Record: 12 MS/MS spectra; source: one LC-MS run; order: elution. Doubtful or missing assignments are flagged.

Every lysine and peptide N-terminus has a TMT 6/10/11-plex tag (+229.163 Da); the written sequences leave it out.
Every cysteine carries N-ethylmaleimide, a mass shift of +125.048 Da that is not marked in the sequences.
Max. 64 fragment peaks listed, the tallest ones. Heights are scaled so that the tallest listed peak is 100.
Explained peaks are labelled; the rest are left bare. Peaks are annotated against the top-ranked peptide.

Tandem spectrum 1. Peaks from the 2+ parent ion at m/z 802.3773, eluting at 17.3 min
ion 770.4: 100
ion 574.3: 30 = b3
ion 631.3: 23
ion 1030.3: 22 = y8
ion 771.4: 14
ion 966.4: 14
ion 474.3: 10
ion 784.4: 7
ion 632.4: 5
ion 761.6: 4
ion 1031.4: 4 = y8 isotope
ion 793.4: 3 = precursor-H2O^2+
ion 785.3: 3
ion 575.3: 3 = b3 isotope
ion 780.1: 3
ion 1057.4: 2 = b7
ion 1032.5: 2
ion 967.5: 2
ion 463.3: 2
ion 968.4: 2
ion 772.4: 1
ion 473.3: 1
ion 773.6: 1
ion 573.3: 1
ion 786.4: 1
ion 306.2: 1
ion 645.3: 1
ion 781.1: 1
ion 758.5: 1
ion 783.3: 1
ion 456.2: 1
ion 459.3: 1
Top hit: TQDPCSAPQM[Oxidation]R, 0.90
Modified residues: oxidation on M10 | Explained intensity: 24%

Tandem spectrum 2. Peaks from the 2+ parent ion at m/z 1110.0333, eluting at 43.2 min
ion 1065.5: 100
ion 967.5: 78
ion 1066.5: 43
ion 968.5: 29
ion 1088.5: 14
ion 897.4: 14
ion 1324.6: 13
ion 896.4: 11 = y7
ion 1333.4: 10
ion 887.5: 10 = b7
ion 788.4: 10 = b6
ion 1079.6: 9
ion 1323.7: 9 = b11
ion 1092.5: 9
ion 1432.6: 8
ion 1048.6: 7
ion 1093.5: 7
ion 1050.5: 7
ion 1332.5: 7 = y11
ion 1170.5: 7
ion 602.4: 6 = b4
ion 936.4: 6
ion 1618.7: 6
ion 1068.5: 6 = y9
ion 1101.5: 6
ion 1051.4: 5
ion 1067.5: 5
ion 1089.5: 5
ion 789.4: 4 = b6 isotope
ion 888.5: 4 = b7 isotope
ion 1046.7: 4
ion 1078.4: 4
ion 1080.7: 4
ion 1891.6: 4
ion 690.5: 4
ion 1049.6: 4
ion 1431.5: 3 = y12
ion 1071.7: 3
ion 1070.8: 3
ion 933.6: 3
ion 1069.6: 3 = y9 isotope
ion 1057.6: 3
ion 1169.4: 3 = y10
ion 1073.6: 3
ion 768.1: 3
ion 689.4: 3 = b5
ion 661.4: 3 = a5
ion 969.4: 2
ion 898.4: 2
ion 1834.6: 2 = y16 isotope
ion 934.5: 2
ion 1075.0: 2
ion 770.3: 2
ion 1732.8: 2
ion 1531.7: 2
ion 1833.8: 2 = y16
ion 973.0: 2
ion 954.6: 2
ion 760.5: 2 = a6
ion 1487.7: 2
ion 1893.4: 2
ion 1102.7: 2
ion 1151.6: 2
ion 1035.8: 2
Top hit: VGSESVVYTGDYNMTPDR, 0.90
Modified residues: only the fixed ones | Explained intensity: 16%

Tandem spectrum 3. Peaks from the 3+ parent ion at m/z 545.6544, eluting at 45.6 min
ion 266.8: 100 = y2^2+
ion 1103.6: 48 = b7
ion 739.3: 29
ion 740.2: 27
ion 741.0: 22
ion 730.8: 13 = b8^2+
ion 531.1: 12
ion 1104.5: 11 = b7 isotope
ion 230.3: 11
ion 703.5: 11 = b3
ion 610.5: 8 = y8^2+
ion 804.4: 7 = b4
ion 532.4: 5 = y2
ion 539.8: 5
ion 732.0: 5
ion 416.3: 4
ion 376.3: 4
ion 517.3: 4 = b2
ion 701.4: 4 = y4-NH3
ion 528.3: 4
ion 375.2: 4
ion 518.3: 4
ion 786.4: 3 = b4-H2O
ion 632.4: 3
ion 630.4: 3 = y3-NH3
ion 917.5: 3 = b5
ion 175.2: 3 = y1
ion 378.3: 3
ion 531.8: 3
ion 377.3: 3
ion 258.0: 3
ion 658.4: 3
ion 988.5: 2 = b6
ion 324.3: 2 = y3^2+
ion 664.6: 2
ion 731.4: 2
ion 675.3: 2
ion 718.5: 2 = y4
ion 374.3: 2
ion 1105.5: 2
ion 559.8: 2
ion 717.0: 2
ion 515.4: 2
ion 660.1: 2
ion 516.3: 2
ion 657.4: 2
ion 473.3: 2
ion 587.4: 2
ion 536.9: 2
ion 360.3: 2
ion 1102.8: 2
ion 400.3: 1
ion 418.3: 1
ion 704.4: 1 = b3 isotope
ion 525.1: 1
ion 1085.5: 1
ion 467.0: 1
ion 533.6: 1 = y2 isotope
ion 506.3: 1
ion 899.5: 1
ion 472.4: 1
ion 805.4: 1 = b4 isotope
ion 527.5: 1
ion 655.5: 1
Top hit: WTWTIADKR, 0.99
Modified residues: only the fixed ones | Explained intensity: 55%

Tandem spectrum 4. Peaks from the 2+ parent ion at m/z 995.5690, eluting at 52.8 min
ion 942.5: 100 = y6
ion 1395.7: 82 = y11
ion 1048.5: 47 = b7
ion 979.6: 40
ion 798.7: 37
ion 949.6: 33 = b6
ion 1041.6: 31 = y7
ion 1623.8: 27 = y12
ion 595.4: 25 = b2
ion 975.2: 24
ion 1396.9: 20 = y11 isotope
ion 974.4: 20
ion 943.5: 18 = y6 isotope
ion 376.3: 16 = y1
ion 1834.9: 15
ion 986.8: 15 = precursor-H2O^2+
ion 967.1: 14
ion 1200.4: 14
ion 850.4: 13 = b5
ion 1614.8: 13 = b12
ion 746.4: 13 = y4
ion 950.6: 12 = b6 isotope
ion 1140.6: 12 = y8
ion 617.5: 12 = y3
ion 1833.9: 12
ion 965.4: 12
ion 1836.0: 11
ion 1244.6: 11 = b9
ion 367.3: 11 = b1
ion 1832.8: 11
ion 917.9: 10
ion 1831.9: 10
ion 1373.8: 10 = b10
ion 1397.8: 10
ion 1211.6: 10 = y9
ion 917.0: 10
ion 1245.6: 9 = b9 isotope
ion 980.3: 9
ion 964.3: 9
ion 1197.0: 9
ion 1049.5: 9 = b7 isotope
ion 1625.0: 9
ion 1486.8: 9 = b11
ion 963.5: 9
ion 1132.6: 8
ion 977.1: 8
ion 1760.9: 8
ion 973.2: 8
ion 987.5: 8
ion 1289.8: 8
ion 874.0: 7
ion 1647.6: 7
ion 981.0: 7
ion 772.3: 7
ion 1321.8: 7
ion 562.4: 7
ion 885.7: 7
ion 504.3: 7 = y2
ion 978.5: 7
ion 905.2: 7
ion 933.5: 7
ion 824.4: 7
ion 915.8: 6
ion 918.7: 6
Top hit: HCPSAVVPVELQK, 0.99
Modified residues: only the fixed ones | Explained intensity: 57%

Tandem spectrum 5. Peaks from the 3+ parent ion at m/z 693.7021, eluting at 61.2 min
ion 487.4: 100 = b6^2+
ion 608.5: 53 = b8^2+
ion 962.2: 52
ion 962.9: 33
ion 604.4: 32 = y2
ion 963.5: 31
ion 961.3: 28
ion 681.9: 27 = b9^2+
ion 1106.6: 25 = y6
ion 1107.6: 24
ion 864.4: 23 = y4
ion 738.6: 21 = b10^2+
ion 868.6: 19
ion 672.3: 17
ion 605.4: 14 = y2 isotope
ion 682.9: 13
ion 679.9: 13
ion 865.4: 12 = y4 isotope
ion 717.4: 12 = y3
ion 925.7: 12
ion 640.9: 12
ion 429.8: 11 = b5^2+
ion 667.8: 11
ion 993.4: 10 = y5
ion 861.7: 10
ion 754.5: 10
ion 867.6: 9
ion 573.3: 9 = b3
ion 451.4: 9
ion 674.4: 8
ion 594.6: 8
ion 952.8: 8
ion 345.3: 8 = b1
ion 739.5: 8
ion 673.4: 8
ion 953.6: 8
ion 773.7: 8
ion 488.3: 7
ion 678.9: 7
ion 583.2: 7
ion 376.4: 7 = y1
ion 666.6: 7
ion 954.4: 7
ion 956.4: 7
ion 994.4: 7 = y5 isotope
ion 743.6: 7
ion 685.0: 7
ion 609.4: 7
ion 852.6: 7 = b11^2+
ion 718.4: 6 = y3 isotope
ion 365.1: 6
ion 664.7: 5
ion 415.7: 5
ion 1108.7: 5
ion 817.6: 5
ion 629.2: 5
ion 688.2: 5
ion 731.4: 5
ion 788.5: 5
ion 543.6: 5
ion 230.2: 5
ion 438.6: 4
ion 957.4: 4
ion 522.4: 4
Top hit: DVEREDIEFICK, 0.99
Modified residues: only the fixed ones | Explained intensity: 44%

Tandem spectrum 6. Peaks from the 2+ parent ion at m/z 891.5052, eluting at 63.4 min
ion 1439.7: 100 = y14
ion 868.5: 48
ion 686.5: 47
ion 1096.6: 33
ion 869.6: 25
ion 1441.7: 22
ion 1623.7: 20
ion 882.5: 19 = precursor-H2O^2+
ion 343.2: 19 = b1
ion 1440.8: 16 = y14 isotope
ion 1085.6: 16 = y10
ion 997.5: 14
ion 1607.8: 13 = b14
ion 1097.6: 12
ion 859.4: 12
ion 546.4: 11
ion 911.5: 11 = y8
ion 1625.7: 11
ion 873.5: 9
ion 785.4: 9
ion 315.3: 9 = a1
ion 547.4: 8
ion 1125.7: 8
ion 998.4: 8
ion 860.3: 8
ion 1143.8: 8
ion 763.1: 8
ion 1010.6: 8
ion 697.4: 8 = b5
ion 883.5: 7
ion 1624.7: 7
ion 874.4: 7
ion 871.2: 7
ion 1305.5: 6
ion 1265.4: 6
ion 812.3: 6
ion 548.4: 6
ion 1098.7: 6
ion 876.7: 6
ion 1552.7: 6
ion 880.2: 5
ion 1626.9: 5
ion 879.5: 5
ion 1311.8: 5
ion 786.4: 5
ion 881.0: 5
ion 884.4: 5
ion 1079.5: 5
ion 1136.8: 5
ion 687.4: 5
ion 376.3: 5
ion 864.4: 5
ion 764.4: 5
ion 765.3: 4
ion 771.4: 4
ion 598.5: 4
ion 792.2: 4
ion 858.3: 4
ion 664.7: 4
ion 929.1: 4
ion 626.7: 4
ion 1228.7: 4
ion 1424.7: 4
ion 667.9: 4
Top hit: IPSAVSSPLNSPLDR, 0.90
Modified residues: only the fixed ones | Explained intensity: 29%

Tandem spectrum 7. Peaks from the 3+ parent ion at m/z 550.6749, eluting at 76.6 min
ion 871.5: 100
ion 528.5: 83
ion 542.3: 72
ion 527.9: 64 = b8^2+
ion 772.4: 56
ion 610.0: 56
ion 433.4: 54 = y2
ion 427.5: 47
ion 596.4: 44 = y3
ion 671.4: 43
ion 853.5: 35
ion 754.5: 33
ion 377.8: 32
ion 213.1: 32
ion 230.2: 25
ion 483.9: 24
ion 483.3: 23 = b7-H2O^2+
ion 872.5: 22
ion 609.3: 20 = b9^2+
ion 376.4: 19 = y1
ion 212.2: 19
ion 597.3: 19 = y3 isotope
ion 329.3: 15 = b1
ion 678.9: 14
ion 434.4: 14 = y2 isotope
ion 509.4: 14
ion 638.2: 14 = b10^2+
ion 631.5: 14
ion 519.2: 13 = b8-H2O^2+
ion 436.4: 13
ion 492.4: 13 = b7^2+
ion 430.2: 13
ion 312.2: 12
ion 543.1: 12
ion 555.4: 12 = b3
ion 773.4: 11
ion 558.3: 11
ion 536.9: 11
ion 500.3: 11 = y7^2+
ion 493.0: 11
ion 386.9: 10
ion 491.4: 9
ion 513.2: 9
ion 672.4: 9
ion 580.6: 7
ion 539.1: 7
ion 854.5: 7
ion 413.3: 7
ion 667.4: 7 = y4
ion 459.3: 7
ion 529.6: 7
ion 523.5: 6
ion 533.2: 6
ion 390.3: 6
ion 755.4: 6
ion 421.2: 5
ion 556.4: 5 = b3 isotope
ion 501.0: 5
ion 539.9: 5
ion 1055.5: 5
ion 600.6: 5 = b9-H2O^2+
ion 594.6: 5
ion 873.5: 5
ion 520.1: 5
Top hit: VIIPPSFAYGK, 0.90
Modified residues: only the fixed ones | Explained intensity: 27%

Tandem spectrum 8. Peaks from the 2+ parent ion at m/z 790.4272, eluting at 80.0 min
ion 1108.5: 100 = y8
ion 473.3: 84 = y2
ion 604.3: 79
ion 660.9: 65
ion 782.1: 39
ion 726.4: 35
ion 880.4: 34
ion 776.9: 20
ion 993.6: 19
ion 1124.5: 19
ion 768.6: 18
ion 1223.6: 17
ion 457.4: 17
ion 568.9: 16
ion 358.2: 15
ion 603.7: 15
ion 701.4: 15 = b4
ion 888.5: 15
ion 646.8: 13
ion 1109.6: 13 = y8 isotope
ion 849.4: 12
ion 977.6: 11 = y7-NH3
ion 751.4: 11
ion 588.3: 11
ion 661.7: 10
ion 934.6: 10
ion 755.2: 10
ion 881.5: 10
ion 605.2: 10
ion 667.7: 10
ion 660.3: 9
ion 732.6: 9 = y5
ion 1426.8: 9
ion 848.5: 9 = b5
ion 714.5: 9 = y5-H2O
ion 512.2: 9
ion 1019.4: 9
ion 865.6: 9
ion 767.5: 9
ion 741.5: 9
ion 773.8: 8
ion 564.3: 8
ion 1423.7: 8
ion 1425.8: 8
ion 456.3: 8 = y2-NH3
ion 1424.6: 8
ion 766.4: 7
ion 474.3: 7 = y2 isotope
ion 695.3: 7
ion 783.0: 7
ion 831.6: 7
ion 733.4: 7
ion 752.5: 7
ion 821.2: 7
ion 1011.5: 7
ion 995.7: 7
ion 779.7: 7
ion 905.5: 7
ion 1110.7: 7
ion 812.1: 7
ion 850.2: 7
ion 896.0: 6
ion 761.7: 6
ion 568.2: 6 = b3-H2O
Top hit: ELNDM[Oxidation]ASTPK, 0.95
Modified residues: oxidation on M5 | Explained intensity: 27%

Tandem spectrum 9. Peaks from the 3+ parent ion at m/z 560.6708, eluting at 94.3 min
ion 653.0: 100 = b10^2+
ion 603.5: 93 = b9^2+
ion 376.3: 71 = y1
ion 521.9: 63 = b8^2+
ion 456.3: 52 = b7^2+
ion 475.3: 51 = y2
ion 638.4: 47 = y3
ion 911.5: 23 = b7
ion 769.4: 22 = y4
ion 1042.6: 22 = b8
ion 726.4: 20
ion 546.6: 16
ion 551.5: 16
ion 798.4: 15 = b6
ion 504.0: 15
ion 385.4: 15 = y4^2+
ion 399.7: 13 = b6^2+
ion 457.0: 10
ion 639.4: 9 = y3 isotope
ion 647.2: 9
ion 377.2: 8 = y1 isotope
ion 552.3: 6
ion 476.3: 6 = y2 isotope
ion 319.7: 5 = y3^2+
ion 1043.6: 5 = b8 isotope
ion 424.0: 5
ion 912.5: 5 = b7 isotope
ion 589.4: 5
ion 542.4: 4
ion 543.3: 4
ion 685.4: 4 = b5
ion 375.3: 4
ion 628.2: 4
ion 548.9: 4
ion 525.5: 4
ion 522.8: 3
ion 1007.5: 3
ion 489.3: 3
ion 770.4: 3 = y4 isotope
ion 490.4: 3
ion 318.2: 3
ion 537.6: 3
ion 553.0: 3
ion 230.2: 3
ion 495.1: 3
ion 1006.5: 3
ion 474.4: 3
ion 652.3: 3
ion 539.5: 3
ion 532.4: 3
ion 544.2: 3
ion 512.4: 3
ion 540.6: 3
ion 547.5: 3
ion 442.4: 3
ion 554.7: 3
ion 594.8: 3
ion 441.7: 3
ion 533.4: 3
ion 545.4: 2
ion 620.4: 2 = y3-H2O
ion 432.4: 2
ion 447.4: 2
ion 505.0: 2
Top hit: NGIGNLLMYVK, 0.99
Modified residues: only the fixed ones | Explained intensity: 76%

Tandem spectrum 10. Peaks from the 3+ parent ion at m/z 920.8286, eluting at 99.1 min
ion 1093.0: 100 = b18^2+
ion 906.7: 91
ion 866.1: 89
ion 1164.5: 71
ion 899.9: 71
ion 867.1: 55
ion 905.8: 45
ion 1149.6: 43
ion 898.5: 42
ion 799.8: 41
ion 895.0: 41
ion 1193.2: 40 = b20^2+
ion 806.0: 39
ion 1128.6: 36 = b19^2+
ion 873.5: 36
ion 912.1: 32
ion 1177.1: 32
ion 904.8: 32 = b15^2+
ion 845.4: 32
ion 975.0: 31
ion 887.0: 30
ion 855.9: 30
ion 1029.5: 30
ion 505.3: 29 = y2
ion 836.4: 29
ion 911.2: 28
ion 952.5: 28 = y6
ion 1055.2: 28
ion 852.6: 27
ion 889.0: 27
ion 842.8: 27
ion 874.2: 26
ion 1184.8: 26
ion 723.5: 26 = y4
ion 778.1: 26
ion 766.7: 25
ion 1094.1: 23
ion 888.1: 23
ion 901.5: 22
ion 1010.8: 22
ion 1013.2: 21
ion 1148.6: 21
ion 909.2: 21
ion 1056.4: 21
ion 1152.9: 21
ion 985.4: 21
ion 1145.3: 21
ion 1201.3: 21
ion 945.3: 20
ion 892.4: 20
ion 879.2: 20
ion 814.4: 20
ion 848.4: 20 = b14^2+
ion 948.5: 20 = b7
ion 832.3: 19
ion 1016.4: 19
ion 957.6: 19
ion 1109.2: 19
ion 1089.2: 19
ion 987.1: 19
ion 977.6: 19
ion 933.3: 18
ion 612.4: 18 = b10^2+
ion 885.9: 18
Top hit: ANTVYGLGFASEQQLTQFAEK, 0.90
Modified residues: only the fixed ones | Explained intensity: 17%

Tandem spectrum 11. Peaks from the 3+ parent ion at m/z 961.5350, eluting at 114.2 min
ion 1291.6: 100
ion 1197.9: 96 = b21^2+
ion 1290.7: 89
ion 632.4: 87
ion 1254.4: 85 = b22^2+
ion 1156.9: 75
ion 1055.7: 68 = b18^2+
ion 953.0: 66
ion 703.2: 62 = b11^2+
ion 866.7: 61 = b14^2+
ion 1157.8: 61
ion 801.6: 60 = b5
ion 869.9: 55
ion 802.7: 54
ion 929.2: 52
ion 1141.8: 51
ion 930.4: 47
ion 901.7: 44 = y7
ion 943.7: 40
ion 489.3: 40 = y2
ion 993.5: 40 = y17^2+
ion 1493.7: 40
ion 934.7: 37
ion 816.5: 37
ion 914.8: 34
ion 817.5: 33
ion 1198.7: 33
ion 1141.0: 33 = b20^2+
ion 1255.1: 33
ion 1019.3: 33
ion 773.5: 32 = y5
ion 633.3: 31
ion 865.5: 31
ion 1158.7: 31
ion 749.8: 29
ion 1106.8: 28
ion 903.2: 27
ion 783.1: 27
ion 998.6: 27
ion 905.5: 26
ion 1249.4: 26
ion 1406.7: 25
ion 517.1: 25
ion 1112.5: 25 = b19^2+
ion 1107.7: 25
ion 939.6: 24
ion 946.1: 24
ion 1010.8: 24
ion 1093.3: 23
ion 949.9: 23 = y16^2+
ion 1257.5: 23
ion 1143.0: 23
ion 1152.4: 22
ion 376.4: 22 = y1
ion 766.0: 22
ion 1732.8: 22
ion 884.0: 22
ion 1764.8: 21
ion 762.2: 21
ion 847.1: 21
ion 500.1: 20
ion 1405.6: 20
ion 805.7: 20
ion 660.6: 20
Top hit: IITMLPSSM[Oxidation]NAVEVYSGANGILK, 0.65; IITM[Oxidation]LPSSMNAVEVYSGANGILK, 0.25
The doubt is over which residue is modified.

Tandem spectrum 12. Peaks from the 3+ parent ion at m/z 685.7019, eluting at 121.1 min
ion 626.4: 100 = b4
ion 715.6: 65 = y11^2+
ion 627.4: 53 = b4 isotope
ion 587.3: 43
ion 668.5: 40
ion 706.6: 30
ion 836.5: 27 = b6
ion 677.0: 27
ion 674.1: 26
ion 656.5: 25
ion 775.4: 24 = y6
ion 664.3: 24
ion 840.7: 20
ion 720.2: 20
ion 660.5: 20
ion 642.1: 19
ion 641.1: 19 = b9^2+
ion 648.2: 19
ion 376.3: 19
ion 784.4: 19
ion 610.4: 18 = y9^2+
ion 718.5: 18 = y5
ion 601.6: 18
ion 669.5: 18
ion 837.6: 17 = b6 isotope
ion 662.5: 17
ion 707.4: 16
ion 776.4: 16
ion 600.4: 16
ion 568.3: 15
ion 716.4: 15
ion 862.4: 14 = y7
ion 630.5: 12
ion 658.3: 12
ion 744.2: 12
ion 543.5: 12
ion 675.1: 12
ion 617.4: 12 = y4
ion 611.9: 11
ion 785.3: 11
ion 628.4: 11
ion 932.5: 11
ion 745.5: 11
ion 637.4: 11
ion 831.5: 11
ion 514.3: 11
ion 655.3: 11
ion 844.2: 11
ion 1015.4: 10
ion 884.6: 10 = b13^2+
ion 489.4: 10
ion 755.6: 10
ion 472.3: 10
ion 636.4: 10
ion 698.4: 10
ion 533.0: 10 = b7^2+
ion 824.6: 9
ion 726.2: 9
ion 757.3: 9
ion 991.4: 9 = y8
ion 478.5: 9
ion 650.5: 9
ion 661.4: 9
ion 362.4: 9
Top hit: GILIPLCESGTCTLR, 0.99
Modified residues: only the fixed ones | Explained intensity: 34%

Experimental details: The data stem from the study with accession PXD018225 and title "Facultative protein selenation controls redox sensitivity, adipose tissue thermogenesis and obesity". The sample comes from Mus musculus. Digestion was done with trypsin. Fragmentation by CID; spectra measured on LTQ Orbitrap Velos. Fragment tolerance: 0.5 m/z.